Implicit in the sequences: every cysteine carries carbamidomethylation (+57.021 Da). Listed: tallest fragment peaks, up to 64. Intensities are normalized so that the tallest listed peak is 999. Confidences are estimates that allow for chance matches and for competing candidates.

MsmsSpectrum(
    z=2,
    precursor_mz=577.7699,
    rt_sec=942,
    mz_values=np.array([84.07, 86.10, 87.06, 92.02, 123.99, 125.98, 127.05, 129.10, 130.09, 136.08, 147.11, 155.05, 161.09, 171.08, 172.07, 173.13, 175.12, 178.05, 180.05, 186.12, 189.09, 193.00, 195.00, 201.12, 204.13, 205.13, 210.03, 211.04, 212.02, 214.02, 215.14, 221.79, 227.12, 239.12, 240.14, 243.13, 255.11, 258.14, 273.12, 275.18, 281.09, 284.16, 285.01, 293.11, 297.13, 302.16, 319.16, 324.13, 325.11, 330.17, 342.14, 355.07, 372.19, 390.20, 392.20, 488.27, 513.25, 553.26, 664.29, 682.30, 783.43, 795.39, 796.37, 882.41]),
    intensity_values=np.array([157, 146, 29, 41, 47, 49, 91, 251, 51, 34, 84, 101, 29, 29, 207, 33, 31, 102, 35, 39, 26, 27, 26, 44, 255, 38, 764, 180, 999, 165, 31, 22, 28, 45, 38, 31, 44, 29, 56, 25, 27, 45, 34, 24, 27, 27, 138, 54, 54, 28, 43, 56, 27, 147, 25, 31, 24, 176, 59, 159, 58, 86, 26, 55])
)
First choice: GNTSIEYADGK
Confidence in the match: 0.99
Modifications: none
Elemental formula: C48H75N13O20
Theoretical neutral mass: 1153.5251 Da
Explained intensity: 36%
Source protein: Cell wall-associated serine protease PrtA (prtA, A0A0H2ZRA8)
Species: Streptococcus pneumoniae
Residues whose order the peaks leave open: G1-N2
Annotation: 147.11 y1, 204.13 y2, 319.16 y3, 390.20 y4, 553.26 y5, 682.30 y6, 795.39 y7, 882.41 y8, 172.07 b2, 273.12 b3, 129.10 y1-H2O, 130.09 y1-NH3, 186.12 y2-H2O, 372.19 y4-H2O, 664.29 y6-H2O, 255.11 b3-H2O, 342.14 b4-H2O, 330.17 int(SIE), 86.10 imm. L/I, 87.06 imm. N, 136.08 imm. Y

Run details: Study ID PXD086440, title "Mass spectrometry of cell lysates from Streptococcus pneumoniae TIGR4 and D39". The study covers Streptococcus pneumoniae TIGR4 and Streptococcus pneumoniae D39. The digestion used trypsin. The data come from Q Exactive HF.